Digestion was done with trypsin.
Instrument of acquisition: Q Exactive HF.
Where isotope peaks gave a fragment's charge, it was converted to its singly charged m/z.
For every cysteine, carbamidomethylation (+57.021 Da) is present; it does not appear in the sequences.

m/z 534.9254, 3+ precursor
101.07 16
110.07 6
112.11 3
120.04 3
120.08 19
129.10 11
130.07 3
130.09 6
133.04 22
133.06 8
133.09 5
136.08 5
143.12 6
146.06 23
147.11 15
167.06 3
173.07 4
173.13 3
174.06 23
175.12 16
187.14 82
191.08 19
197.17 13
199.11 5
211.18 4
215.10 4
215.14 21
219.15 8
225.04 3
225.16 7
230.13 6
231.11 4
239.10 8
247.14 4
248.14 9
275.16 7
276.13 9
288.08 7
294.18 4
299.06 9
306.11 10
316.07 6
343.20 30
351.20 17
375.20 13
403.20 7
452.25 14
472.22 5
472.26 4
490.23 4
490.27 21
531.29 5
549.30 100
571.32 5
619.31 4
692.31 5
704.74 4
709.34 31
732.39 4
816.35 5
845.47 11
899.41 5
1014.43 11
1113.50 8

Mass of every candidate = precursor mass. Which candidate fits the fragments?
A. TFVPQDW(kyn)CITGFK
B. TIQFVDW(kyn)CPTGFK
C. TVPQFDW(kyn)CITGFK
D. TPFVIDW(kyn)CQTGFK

Best fit: B
The b and y ions that match come to 4 for A, 13 for B, 4 for C and 5 for D.

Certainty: 90%
Fragment matches:
immonium Q: 101.07
immonium F: 120.08
y1-H2O: 129.10
y1-NH3: 130.09
immonium C(cam): 133.04
y1: 147.11
a2: 187.14
internal-PT: 199.11
internal-VD: 215.10
b2: 215.14
internal-FV-CO: 219.15
internal-FV: 247.14
internal-QF-CO: 248.14
y5 2+: 275.16
internal-QF: 276.13
y2: 294.18
internal-DW(kyn): 306.11
b3: 343.20
y3: 351.20
internal-QFV: 375.20
internal-PTGF: 403.20
y4: 452.25
b4-H2O: 472.26
internal-QFVD: 490.23
b4: 490.27
y5-H2O: 531.29
y5: 549.30
b5-H2O: 571.32
y6-NH3: 692.31
y6: 709.34
y7: 899.41
y8: 1014.43
y9: 1113.50